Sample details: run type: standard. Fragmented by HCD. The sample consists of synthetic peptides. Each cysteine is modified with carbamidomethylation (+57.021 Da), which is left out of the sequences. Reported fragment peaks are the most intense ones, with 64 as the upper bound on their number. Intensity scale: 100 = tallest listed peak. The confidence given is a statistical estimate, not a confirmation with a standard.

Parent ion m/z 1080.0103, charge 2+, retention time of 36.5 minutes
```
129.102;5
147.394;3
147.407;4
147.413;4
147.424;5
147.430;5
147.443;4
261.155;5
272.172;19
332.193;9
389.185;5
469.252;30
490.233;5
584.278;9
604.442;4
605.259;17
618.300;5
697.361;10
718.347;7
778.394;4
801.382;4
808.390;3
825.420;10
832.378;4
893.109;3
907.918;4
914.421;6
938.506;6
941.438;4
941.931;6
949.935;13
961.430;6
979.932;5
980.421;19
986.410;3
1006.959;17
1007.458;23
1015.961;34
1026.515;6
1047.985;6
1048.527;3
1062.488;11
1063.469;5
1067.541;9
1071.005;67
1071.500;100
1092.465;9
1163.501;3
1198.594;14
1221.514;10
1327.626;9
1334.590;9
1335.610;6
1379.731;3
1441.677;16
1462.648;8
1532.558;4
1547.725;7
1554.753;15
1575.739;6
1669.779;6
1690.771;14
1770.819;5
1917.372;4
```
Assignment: KMETDLNEMEIQLDHANK
Assignment confidence: 99%
Modifications: none
Formula: C89H147N25O33S2
Precursor mass error: +1.2 ppm
Share of listed intensity explained: 77%
Neutral mass: 2158.006 Da
Order taken from the database: M2-E3
Assigned peaks: 129.102 y1-H2O; 261.155 y2; 332.193 y3; 389.185 b3; 469.252 y4; 490.233 b4; 584.278 y5; 605.259 b5; 697.361 y6; 718.347 b6; 808.390 y7-NH3; 825.420 y7; 832.378 b7; 914.421 b15 2+; 938.506 y8; 941.931 y16-NH3 2+; 949.935 b16 2+; 961.430 b8; 1006.959 b17 2+; 1007.458 y17-NH3 2+; 1015.961 y17 2+; 1067.541 y9; 1071.005 prec-H2O 2+; 1071.500 prec-NH3 2+; 1092.465 b9; 1198.594 y10; 1221.514 b10; 1327.626 y11; 1334.590 b11; 1441.677 y12; 1462.648 b12; 1554.753 y13; 1575.739 b13; 1669.779 y14; 1690.771 b14; 1770.819 y15